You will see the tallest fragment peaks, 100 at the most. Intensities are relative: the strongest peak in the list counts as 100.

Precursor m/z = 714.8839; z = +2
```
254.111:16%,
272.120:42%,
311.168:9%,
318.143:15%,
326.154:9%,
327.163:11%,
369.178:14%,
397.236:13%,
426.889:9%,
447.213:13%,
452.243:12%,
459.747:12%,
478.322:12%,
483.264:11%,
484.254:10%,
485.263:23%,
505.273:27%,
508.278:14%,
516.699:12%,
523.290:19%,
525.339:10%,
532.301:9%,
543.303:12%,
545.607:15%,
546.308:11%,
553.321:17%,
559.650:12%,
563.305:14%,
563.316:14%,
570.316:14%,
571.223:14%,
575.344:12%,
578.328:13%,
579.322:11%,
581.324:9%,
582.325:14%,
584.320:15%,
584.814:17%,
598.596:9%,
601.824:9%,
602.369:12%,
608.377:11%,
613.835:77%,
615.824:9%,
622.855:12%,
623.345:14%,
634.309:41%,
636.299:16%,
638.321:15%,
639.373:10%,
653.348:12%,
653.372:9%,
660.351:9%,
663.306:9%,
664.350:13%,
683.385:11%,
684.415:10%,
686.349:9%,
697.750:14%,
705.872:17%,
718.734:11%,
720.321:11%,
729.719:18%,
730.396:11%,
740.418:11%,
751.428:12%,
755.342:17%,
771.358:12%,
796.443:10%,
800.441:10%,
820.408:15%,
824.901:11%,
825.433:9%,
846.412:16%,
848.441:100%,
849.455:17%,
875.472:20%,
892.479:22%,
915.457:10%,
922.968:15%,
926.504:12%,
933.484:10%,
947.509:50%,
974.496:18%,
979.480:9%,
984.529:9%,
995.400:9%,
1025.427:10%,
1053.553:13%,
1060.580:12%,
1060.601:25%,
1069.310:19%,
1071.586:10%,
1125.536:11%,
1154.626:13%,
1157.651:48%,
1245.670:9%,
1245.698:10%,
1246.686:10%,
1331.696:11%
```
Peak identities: {"b3-H2O": 254.111, "b3": 272.120, "b4": 369.178, "y4": 505.273, "b6-H2O": 563.316, "y10-H2O^2+": 570.316, "y10^2+": 579.322, "b6": 581.324, "y11-H2O^2+": 613.835, "y11^2+": 622.855, "y5": 634.309, "b7-H2O": 664.350, "parent-H2O^2+": 705.872, "y7": 848.441, "y8": 947.509, "b10-H2O": 1053.553, "y9": 1060.601, "b10": 1071.586, "y10": 1157.651, "y12": 1331.696}
Sequences that fit:
1) PSSPLVTLEFNPK - 99%
Mods: none
Calculated monoisotopic mass: 1427.7660 Da
Precursor error: -8.9 ppm
Matched intensity: 36%
Stretches of unproven order: T7-L8, N11-K13

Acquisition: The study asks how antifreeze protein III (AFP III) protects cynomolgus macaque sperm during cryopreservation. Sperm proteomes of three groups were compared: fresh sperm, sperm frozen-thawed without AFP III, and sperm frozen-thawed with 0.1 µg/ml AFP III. Recorded for this sample: organism: Macaca fascicularis; material: sperm. The digesting enzyme was trypsin. The instrument in this experiment was timsTOF Pro.